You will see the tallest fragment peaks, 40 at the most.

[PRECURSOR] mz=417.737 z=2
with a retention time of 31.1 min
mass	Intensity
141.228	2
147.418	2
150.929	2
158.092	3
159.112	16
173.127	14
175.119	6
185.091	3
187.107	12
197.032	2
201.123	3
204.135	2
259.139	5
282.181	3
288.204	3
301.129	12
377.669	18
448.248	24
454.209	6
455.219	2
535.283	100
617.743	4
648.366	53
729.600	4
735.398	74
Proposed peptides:
1) VSISATTR [very high]
Molecular formula: C34H63N11O13
Matched intensity: 84%
Cleavages seen: 5 of 7
Residues the ladder does not order: A5-T7
Explained peaks: {"175.119": "y1+ +R", "448.248": "y4+ +ATT", "535.283": "y5+ +S", "648.366": "y6+ +I", "735.398": "y7+ +S", "187.107": "b2+ +VS", "158.092": "y1-NH3+", "259.139": "y2-NH3+", "282.181": "b3-H2O+", "159.112": "a2+", "173.127": "internal SI-CO", "201.123": "internal SI"}

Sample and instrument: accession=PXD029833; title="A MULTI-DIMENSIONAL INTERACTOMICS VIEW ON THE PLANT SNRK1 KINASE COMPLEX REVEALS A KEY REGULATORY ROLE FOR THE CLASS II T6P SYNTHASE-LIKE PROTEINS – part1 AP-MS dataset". Species sampled: Arabidopsis thaliana. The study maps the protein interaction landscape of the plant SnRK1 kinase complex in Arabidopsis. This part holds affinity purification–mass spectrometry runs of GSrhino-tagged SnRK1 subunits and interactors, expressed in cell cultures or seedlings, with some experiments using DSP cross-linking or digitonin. Protease used: trypsin.